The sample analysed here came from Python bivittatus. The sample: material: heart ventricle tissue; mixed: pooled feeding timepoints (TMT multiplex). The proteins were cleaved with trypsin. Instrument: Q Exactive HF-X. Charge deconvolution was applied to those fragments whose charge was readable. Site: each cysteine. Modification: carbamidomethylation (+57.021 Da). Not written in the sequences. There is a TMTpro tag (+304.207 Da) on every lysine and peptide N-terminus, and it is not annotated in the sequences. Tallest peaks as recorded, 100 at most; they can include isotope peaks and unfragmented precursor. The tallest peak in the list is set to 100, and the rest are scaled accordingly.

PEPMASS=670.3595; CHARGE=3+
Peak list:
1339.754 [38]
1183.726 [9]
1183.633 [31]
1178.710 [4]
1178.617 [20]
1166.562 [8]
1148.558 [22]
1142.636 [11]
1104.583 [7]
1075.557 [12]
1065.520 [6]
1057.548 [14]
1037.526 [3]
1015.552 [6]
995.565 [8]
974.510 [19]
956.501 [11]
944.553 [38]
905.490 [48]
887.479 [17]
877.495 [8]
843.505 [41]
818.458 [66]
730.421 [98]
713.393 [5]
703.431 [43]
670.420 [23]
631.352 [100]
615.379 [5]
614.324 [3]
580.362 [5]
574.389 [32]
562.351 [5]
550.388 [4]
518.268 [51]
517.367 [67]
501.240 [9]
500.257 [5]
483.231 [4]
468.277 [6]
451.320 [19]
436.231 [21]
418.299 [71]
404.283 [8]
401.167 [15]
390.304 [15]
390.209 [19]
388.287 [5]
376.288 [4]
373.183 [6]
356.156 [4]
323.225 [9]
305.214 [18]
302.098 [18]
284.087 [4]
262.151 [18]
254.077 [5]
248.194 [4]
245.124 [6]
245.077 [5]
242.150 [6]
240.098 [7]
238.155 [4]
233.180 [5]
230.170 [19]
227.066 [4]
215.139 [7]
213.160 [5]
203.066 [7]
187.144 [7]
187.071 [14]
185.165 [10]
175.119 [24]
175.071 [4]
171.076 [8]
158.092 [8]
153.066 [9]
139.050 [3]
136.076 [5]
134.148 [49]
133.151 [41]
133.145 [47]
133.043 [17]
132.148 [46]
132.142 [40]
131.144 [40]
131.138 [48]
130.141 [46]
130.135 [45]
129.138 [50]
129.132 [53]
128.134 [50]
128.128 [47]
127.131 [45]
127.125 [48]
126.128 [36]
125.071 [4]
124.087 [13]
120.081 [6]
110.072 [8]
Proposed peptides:
1) IVGEDSCTLVIQQSR (confident, 99%)
PTMs: only the fixed ones
Formula: C78[13C]7H146N22[15N]2O29S
Theoretical neutral mass: 2008.0584 Da
Cleavages seen: 14 of 14
Protein match: Titin (TTN, A0A9F5I8Y1)
Position in protein: 15468-15482
Measured neutral mass: 2008.057 Da
Explained peaks: y_1 175.119, y_2 262.151, y_3 390.209, y_4 518.268, y_5 631.352, y_6 730.421, y_7 843.505, y_8 944.553, y_9 1104.583, b_1 418.299, b_2 517.367, b_3 574.389, b_4 703.431, b_5 818.458, b_6 905.490, b_7 1065.520, b_8 1166.562, y_1-NH3 158.092, y_2-NH3 245.124, y_3-NH3 373.183, y_4-H2O 500.257, y_4-NH3 501.240, y_5-NH3 614.324, y_6-NH3 713.393, b_6-H2O 887.479, b_8-H2O 1148.558, a_1 390.304, a_6 877.495, a_7 1037.526, int DS-CO 175.071, int LV-CO 185.165, int GE 187.071, int TL-CO 187.144, int DS 203.066, int LV 213.160, int TL 215.139, int ED-H2O 227.066, int IQ 242.150, int ED 245.077, int GED-H2O 284.087, int GED 302.098, int VGED 401.167, Imm-C(cam) 133.043, cleaved tag 305.214, reporter ion 126.128, reporter ion 127.125, reporter ion 127.131, reporter ion 128.128, reporter ion 128.134, reporter ion 129.132, reporter ion 129.138, reporter ion 130.135, reporter ion 130.141, reporter ion 131.138, reporter ion 131.144, reporter ion 132.142, reporter ion 132.148, reporter ion 133.145, reporter ion 133.151, reporter ion 134.148